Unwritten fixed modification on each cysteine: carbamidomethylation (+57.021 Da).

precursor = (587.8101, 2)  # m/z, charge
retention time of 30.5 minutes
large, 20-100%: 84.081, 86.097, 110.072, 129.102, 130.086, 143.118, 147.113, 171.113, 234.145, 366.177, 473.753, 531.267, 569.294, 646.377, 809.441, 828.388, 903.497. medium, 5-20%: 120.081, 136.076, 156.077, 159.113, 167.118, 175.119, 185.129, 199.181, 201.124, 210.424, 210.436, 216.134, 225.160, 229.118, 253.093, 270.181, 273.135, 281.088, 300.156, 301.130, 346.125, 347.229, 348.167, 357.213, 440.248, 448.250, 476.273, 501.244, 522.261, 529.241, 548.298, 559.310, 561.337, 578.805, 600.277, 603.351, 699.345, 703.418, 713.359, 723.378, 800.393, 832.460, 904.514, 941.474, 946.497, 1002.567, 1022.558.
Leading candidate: LDHYGIELSK
Confidence: 99%
Modifications: none | Mass error: +2.3 ppm | Cleavages seen: 8 of 9 | Species: Cupriavidus necator | Neutral mass: 1173.606 Da
Peaks accounted for: y8(2+) = 473.753, Imm-H = 110.072, Imm-L/I = 86.097, Imm-K-NH3 = 84.081, y7 = 809.441, b3 = 366.177, y2 = 234.145, y6 = 646.377, internal GI = 171.113, y1-H2O = 129.102, y1 = 147.113, internal GI-CO = 143.118, y9(2+) = 531.267, y1-NH3 = 130.086, b7 = 828.388, y3 = 347.229, internal DH = 253.093, precursor-H2O(2+) = 578.805, b3-H2O = 348.167, y2-H2O = 216.134, internal GIE = 300.156, b6 = 699.345, y8 = 946.497, a2 = 201.124, internal HY = 301.130, y4 = 476.273, b2 = 229.118, b4 = 529.241, internal HY-CO = 273.135, b8 = 941.474, a4 = 501.244, Imm-Y = 136.076, a7 = 800.393, y9-H2O(2+) = 522.261

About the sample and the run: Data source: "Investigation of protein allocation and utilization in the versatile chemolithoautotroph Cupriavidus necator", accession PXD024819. The sample was taken from Cupriavidus necator H16. Experimental condition: strain: H16 (DSM 428); genome: GCA_000009285.2; material: whole cells; setting: chemostat steady state; medium: minimal medium, ammonium limitation (fructose carbon source); dilution rate: 0.25 per hour. Enzyme used for proteolysis: trypsin. For these measurements the instrument was Q Exactive HF and fragmentation was done by HCD.